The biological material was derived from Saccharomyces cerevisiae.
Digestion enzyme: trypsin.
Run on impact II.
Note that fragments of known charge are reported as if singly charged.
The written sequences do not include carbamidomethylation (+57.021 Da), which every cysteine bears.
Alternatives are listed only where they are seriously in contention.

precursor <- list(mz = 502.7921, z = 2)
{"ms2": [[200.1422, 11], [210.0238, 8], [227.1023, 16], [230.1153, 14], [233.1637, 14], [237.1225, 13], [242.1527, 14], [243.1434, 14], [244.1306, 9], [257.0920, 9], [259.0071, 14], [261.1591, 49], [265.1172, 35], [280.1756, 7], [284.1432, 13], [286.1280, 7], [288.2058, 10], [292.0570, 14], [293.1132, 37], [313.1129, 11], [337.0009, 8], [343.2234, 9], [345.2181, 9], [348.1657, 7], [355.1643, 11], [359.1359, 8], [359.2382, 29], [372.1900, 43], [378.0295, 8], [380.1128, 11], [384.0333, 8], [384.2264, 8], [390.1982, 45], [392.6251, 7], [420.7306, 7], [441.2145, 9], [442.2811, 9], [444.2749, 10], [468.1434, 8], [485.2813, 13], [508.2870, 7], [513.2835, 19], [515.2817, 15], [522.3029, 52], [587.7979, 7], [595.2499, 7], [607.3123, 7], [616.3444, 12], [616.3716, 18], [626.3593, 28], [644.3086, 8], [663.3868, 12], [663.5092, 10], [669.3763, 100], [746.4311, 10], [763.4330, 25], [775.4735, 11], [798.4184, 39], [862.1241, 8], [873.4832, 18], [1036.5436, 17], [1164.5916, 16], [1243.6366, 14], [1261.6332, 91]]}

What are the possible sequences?
LQFLIENK
Posterior probability: 90%

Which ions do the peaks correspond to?
242.15 → b2
243.14 → y4-H2O++
244.13 → y2-NH3
261.16 → y2
372.19 → b3-NH3
390.20 → y3
485.28 → b4-NH3
616.37 → y5
763.43 → y6
873.48 → y7-H2O

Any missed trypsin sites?
None were missed.

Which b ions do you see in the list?
b2.